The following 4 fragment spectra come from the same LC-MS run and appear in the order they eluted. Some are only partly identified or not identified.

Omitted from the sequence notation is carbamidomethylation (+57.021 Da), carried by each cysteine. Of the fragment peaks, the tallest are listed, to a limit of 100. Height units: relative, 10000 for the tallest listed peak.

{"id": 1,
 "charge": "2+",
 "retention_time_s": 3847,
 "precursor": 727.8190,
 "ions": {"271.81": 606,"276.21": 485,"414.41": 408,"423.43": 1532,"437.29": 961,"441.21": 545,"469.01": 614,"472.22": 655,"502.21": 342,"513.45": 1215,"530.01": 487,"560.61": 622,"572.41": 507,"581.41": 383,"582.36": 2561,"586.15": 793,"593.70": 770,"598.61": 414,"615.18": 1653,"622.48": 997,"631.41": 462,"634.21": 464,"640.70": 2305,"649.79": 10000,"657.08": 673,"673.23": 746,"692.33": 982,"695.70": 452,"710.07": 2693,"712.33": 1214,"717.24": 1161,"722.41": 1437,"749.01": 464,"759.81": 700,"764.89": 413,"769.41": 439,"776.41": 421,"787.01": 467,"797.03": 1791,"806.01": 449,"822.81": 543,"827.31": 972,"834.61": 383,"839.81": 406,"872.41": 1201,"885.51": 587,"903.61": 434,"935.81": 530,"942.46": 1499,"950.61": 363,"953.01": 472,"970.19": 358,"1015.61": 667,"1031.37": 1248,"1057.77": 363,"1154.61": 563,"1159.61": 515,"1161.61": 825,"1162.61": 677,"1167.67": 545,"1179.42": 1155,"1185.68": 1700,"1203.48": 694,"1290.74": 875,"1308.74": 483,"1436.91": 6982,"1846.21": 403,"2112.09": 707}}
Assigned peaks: 276.21 (y2+ +EK) | 423.43 (y3+ +F) | 712.33 (y5+ +EC) | 827.31 (y6+ +D) | 414.41 (y6++) | 942.46 (y7+ +D) | 1185.68 (y9+ +EN) | 649.79 (y10++ +L) | 513.45 (b5+) | 872.41 (b8+ +DDE) | 1179.42 (b10+ +CF) | 1308.74 (b11+ +E) | 1167.67 (y9-H2O+) | 1015.61 (b9-NH3+) | 1161.61 (b10-H2O+) | 1290.74 (b11-H2O+)
Proposed peptide: GVLENDDECFEK
Chance of being right: 0.98
Alternatives: -
PTMs: only the fixed ones
Calculated mass: 1453.6031 Da
Cleavages seen: 9 of 11

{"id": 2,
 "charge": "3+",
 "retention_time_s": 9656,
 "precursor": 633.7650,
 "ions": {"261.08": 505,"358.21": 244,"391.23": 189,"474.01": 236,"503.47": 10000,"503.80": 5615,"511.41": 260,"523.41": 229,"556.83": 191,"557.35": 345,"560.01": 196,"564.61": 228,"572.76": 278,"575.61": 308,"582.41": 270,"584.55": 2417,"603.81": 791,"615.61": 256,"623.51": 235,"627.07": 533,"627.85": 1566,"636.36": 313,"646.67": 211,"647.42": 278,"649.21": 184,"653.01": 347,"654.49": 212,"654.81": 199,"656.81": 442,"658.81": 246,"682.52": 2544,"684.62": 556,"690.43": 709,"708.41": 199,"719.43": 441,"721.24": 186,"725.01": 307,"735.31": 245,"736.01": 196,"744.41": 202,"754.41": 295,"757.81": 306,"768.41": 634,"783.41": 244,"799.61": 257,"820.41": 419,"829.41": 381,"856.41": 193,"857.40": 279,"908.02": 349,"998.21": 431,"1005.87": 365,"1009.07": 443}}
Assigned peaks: no ion series assigned
Proposed peptide: unidentified

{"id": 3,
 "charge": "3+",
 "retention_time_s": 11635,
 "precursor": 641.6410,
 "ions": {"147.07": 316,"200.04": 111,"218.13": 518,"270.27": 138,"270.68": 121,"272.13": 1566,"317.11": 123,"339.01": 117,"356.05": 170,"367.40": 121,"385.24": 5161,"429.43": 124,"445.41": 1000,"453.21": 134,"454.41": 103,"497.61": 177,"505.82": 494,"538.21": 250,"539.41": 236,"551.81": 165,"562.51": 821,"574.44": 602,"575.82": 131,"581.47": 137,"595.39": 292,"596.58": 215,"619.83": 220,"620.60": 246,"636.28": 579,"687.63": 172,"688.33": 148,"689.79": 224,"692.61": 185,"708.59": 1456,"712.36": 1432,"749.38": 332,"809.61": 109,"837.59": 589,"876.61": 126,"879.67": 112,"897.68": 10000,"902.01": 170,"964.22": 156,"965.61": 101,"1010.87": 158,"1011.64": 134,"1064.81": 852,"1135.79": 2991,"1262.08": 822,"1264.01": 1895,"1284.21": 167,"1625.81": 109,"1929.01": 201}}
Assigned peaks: no ion series assigned
Proposed peptide: no confident match

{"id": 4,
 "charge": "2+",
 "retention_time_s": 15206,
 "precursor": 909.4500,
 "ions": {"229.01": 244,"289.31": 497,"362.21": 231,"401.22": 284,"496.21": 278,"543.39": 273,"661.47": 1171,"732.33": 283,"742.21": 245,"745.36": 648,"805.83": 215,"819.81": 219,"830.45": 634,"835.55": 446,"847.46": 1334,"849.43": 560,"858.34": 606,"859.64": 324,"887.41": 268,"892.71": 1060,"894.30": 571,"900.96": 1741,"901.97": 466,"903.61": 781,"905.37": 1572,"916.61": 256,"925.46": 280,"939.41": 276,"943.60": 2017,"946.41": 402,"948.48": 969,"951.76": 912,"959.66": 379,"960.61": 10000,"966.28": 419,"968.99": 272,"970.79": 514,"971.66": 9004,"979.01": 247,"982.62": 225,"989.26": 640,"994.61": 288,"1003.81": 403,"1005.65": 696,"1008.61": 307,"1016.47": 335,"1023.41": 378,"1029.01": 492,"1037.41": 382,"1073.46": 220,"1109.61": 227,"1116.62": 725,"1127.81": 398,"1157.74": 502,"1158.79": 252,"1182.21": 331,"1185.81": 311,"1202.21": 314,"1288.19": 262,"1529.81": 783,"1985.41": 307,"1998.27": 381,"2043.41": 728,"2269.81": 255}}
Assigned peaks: no ion series assigned
Proposed peptide: unassigned

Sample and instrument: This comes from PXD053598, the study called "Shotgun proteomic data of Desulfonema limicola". The sample comes from Desulfonema limicola str. Jadebusen. Proteolytic enzyme: trypsin. Instrument | Bruker Daltonics amaZon series. Fragments were measured at unit resolution, so match them within 0.5 m/z.